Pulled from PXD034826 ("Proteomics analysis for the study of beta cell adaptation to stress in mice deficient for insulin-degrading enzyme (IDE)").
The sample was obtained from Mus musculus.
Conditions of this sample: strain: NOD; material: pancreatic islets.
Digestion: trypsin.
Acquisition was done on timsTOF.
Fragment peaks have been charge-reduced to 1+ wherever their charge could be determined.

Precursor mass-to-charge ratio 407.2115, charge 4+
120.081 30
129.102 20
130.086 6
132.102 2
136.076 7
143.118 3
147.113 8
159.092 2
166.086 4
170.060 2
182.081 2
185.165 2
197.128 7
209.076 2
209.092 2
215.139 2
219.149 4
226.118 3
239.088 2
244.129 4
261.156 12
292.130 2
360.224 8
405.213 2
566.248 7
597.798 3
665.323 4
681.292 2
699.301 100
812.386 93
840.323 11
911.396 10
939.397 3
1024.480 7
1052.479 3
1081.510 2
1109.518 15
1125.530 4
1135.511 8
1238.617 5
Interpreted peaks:
mz,ion
147.113,y1
261.156,y2
360.224,y3
840.323,b7
939.397,b8
1052.479,b9
129.102,y1-H2O
130.086,y1-NH3
244.129,y2-NH3
1135.511,b10-H2O
143.118,a2
911.396,a8
1024.480,a9
Rank 1: VAC(cam)ITEQVLTLVNK and a calcium ion in place of two protons (+37.947 Da), position not fixed by the fragments (40%); alternatively something else (60%)